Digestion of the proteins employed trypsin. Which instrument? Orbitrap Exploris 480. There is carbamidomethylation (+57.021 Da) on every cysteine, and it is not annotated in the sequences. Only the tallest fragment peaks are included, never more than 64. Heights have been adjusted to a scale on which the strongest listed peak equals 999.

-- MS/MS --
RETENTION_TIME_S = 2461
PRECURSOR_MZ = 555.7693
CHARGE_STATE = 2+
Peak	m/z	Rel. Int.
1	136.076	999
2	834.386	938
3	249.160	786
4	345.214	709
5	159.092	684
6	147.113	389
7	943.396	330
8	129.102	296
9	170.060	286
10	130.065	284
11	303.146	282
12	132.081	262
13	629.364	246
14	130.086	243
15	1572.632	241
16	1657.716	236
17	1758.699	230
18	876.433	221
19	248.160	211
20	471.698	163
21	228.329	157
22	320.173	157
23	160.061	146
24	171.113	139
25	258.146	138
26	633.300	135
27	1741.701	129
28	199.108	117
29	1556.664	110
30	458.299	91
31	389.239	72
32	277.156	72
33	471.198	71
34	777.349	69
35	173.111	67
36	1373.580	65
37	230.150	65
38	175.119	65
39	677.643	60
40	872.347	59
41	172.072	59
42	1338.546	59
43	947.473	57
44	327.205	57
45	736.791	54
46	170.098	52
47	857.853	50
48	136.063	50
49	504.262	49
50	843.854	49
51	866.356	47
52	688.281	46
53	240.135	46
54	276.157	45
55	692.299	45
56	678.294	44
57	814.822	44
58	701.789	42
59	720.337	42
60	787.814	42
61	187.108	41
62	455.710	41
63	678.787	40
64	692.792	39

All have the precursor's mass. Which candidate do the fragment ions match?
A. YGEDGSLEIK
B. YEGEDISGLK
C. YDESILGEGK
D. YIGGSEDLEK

D fits best.

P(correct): 0.99
Ion assignments:
y1: 147.113
y2: 276.157
y3: 389.239
y4: 504.262
y5: 633.300
y6: 720.337
y7: 777.349
y8: 834.386
y9: 947.473
b2: 277.156
y1-H2O: 129.102
y1-NH3: 130.086
y2-H2O: 258.146
a2: 249.160
Y immonium: 136.076